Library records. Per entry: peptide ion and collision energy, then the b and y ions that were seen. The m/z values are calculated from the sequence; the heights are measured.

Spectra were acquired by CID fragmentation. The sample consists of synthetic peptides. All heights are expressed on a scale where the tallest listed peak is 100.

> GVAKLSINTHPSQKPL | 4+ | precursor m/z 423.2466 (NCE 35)
> 157.097 2 b2
> 335.200 2 y6++
> 378.880 1 y10+++
> 488.284 1 y13+++
> 511.275 8 y9++
> 511.963 100 y14+++
> 556.345 1 b6
> 667.875 2 y12++

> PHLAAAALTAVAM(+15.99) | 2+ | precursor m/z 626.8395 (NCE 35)
> 235.119 5 b2
> 237.090 39 y2
> 316.679 1 b7++
> 336.159 16 y3
> 348.203 2 b3
> 373.221 2 b8++
> 407.196 16 y4
> 419.240 5 b4
> 423.745 5 b9++
> 459.264 20 b10++
> 490.277 8 b5
> 508.244 55 y5
> 544.317 28 b12++
> 561.314 24 b6
> 578.313 24 y12++
> 632.352 6 b7
> 692.365 13 y7
> 745.436 51 b8
> 763.402 7 y8
> 834.439 5 y9
> 846.483 30 b9
> 905.476 2 y10
> 917.520 37 b10
> 1016.589 100 b11
> 1018.560 4 y11
> 1087.626 50 b12

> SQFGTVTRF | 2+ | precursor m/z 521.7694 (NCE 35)
> 166.086 3 y1
> 216.098 50 b2
> 322.187 9 y2
> 363.166 20 b3
> 414.224 4 y7++
> 420.188 3 b4
> 423.235 20 y3
> 439.230 46 b8++
> 478.253 2 y8++
> 620.304 6 b6
> 623.351 11 y5
> 680.373 51 y6
> 721.352 2 b7
> 827.441 100 y7
> 877.453 9 b8